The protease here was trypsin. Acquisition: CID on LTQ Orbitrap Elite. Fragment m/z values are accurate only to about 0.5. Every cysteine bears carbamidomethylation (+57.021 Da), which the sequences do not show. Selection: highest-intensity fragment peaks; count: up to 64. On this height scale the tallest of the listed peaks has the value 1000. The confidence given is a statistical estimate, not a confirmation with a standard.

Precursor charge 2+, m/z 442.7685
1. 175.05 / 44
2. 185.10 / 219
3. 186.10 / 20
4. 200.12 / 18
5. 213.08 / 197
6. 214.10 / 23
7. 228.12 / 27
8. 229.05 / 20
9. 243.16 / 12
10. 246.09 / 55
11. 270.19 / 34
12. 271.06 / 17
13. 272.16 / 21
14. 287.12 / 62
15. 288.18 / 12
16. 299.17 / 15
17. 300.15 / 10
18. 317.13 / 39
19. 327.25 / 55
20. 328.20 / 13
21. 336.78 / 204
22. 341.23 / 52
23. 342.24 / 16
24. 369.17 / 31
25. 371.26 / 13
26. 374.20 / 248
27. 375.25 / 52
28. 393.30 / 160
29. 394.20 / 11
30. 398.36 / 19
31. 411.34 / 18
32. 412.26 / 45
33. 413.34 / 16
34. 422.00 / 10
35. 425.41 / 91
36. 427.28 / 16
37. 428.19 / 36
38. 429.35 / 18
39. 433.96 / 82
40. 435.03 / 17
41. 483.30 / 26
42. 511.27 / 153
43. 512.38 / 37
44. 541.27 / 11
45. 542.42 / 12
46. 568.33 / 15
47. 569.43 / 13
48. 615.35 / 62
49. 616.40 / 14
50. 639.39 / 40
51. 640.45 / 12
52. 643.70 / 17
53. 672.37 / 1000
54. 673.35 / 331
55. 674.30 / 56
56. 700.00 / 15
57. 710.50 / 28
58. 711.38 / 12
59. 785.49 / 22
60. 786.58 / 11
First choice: VLGK(+42.01)AGAAR
Assignment confidence: 99%
Next best: none close
Molecular formula: C38H69N13O11 | Error: -1.7 ppm | Explained intensity: 81% | Bonds covered: 7 of 8 | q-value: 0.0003 | Neutral mass: 883.522 Da
Peak labels:
175.05	y1
246.09	y2
317.13	y3
374.20	y4
615.35	y6
672.37	y7
336.78	y7++
785.49	y8
393.30	y8++
213.08	b2
270.19	b3
511.27	b5
639.39	b7
710.50	b8
228.12	y2-H2O
428.19	y5-NH3
185.10	a2
412.26	a4
483.30	a5
433.96	precursor-H2O++
375.25	y4 13C
512.38	b5 13C
616.40	y6 13C
640.45	b7 13C
673.35	y7 13C
711.38	b8 13C
786.58	y8 13C